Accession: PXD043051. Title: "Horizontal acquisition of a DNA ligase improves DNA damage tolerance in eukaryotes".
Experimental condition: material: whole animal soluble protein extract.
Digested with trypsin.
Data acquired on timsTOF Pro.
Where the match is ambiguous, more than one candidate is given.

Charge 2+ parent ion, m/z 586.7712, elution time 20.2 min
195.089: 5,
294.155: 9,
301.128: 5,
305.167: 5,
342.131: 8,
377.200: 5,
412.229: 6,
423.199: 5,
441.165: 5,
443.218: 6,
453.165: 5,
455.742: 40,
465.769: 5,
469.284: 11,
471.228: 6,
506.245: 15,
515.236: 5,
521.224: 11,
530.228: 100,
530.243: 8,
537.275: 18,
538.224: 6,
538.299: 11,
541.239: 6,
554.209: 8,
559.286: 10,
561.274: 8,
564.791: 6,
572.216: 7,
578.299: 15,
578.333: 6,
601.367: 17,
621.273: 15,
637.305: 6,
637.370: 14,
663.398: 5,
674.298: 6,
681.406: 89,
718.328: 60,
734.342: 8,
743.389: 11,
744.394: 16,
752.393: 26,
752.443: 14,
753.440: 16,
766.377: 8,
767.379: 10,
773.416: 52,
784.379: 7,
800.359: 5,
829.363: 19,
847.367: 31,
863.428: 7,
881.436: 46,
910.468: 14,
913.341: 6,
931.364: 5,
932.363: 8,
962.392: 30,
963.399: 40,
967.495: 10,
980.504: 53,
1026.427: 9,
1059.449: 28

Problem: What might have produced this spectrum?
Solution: LPDEPDETEK 99%

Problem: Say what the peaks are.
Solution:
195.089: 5 [?],
294.155: 9 [?],
301.128: 5 [?],
305.167: 5 [?],
342.131: 8 [int PDE],
377.200: 5 [y3],
412.229: 6 [?],
423.199: 5 [?],
441.165: 5 [?],
443.218: 6 [?],
453.165: 5 [?],
455.742: 40 [?],
465.769: 5 [?],
469.284: 11 [?],
471.228: 6 [?],
506.245: 15 [y4],
515.236: 5 [?],
521.224: 11 [y9-H2O++],
530.228: 100 [y9++],
530.243: 8 [?],
537.275: 18 [?],
538.224: 6 [?],
538.299: 11 [?],
541.239: 6 [?],
554.209: 8 [int PDEPD],
559.286: 10 [?],
561.274: 8 [?],
564.791: 6 [?],
572.216: 7 [int PDETE],
578.299: 15 [?],
578.333: 6 [?],
601.367: 17 [?],
621.273: 15 [y5],
637.305: 6 [?],
637.370: 14 [?],
663.398: 5 [?],
674.298: 6 [?],
681.406: 89 [?],
718.328: 60 [y6],
734.342: 8 [?],
743.389: 11 [?],
744.394: 16 [?],
752.393: 26 [?],
752.443: 14 [?],
753.440: 16 [?],
766.377: 8 [?],
767.379: 10 [?],
773.416: 52 [?],
784.379: 7 [?],
800.359: 5 [?],
829.363: 19 [y7-H2O],
847.367: 31 [y7],
863.428: 7 [?],
881.436: 46 [?],
910.468: 14 [?],
913.341: 6 [?],
931.364: 5 [?],
932.363: 8 [?],
962.392: 30 [y8],
963.399: 40 [?],
967.495: 10 [?],
980.504: 53 [?],
1026.427: 9 [b9],
1059.449: 28 [y9]

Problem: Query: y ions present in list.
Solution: y3, y4, y5, y6, y7, y8 and y9.